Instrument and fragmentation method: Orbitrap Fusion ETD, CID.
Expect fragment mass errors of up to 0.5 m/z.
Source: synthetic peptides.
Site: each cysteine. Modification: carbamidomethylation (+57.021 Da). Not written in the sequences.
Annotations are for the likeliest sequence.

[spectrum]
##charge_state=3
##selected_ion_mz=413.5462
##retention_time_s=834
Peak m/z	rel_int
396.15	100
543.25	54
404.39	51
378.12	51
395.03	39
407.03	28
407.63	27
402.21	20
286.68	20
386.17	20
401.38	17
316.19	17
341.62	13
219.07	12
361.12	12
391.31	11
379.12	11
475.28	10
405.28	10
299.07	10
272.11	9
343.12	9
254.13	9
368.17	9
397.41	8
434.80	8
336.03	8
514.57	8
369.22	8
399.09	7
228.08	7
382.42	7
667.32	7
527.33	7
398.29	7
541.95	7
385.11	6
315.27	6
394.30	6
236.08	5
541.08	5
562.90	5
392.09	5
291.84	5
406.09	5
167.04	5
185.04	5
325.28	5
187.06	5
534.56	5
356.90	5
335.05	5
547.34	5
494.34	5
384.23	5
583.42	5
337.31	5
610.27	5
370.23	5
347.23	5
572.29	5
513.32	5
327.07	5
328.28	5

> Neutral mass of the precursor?
1237.617 Da, obtained as 3 × (m/z − 1.00728).

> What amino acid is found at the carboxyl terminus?
Arginine, i.e. R.

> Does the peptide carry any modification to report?
The answer is no.

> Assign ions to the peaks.
404.39 y4, 475.28 y5 +A, 572.29 y6 +P, 286.68 y6++, 315.27 y7++ +G, 514.57 y10++ +REL, 543.25 y11++ +G, 395.03 y12+++ +P, 368.17 b4, 610.27 b6 +EL, 667.32 b7 +G, 272.11 y3-NH3, 386.17 y4-H2O, 407.63 precursor-H2O+++, 405.28 y4 13C

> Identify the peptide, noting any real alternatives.
GPGRELGPADGGR [99%]

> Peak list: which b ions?
b4, b6 and b7.